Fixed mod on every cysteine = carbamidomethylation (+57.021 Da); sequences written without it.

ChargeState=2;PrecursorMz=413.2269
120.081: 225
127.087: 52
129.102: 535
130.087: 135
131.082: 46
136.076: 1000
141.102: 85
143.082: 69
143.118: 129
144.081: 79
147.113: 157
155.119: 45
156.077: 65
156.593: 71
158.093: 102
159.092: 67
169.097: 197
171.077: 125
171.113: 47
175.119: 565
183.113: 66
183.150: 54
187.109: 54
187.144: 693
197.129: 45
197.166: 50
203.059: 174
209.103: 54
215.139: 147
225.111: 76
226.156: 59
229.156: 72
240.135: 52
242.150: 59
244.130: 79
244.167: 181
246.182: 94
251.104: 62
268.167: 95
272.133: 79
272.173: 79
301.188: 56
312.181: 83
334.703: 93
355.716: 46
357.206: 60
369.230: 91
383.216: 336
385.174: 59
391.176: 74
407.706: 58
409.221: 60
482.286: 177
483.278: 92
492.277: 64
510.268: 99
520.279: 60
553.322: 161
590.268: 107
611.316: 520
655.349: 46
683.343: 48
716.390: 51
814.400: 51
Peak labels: 175.119: y1 +R | 409.221: y3 +SF | 510.268: y4 +T | 611.316: y5 +T | 215.139: b2 +TL | 158.093: y1-NH3 | 197.129: b2-H2O | 187.144: a2 | 120.081: imm(F)
First choice: TLTTSFR
Probability: 0.95
Modifications: none
Monoisotopic mass: 824.4392 Da
Mass error: +0.0 ppm
Backbone bonds with an ion: 4 of 6
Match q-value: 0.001
Measured neutral mass: 824.439 Da
Residues whose order the peaks leave open: T1-L2, S5-F6
Looks chimeric with: KIDYYAVAHR, 3+, precursor 412.56. Ions: 312.181: y2 | 383.216: y3 | 482.286: y4 | 520.279: b4 | 553.322: y5 | 683.343: b5 | 716.390: y6

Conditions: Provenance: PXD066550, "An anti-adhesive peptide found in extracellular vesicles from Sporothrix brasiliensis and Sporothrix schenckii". Derived from Sporothrix sp. Digestion: trypsin. The mass spectrometer used was Orbitrap Exploris 480, with HCD as the fragmentation method.